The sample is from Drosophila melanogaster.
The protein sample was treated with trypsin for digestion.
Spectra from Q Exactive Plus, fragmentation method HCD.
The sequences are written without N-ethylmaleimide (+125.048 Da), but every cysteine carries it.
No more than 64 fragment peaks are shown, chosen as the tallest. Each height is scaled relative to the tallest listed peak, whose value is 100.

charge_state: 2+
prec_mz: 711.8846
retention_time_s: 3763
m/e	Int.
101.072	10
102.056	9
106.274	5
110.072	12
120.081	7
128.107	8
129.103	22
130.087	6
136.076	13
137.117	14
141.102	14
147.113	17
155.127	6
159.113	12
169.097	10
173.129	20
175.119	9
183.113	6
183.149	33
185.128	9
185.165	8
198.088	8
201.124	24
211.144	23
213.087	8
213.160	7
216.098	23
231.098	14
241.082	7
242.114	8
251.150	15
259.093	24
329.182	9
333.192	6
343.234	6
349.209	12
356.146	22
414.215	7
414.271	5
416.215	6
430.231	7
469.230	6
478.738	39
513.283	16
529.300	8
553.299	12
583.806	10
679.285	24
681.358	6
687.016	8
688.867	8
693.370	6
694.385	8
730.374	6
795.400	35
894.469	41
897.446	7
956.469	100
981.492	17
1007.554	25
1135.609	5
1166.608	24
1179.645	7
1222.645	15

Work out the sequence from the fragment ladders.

Precursor (2+) at m/z 711.8846: neutral mass 1421.755 Da.

The y ions, taken from the C-terminus, build up from water plus a proton (19.018):
y1 147.113: +128.095 = K
y3 349.209: +202.096 = a gap (could be A + M, or T + T, in either order)
y5 553.299: +204.090 = a gap (could be F + G, in either order)
y6 681.358: +128.059 = Q
y7 795.400: +114.042 = N
y8 894.469: +99.069 = V
y9 1007.554: +113.085 = L/I
y10 1135.609: +128.055 = Q
y11 1222.645: +87.036 = S
Taking the last y ion from MH+ leaves 200.12 = a gap (could be L/I + S, or T + V, in either order)

b series, reading in from the N-terminus, initial value a proton (1.007):
b2 201.124: +200.117 = a gap (could be L/I + S, or T + V, in either order)
b4 416.215: +215.091 = a gap (could be N + T, or Q + S, in either order)
b5 529.300: +113.085 = L/I

These singly charged ions give only part of the sequence: [200.117 Da]SQLVNQ[204.090 Da][202.096 Da]K. Any L could be I.

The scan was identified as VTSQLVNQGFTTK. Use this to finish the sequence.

VT accounts for the 200.117 gap (calc. 200.116).
GF accounts for the 204.090 gap (calc. 204.090).
TT accounts for the 202.096 gap (calc. 202.095).
Whole peptide: calculated 1421.751 Da, measured 1421.755.

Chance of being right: 99%
Explained peaks: 101.072 is imm(Q); 120.081 is imm(F); 129.103 is y1-H2O+; 130.087 is y1-NH3+; 147.113 is y1+; 173.129 is a2+; 183.113 is b2-H2O+; 201.124 is b2+; 329.182 is int. SQL; 349.209 is y3+; 416.215 is b4+; 430.231 is int. TSQL; 529.300 is b5+; 553.299 is y5+; 681.358 is y6+; 795.400 is y7+; 894.469 is y8+; 1007.554 is y9+; 1135.609 is y10+; 1222.645 is y11+